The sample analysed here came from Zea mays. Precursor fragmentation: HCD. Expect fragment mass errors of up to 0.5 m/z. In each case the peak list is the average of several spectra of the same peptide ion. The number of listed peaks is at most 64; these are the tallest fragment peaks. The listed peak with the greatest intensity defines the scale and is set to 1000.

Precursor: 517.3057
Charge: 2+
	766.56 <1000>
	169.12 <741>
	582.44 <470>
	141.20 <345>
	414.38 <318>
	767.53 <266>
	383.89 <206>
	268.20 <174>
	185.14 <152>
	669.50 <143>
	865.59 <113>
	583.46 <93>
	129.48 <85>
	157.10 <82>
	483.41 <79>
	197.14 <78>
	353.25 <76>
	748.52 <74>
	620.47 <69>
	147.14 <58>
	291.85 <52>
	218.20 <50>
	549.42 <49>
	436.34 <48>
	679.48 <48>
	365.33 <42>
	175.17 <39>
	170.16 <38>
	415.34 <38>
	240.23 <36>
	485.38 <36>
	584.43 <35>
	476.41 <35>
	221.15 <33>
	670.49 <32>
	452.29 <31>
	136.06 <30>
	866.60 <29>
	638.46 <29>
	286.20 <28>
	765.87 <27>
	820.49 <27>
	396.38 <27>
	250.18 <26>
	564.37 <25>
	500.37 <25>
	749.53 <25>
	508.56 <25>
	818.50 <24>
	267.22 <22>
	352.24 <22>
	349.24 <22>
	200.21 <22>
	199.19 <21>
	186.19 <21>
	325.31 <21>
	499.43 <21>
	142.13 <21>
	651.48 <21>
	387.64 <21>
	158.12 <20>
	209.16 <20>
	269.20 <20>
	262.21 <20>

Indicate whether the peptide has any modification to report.
No, none to report.

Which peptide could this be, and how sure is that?
1. APVPSPAPVAK (confidence 99%)

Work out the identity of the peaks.
141.20 = a2 | 147.14 = y1 | 169.12 = b2 | 200.21 = y2-H2O | 218.20 = y2 | 240.23 = a3 | 250.18 = b3-H2O | 268.20 = b3 | 365.33 = b4 | 383.89 = y8²⁺ | 396.38 = y4-H2O | 414.38 = y4 | 415.34 = y4 iso1 | 452.29 = b5 | 485.38 = y5 | 549.42 = b6 | 564.37 = y6-H2O | 582.44 = y6 | 583.46 = y6 iso1 | 620.47 = b7 | 651.48 = y7-H2O | 669.50 = y7 | 670.49 = y7 iso1 | 748.52 = y8-H2O | 766.56 = y8 | 767.53 = y8 iso1 | 865.59 = y9 | 866.60 = y9 iso1

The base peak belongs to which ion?
m/z 766.56 is identified as y8, representing the last 8 residues (PSPAPVAK), charge 1+.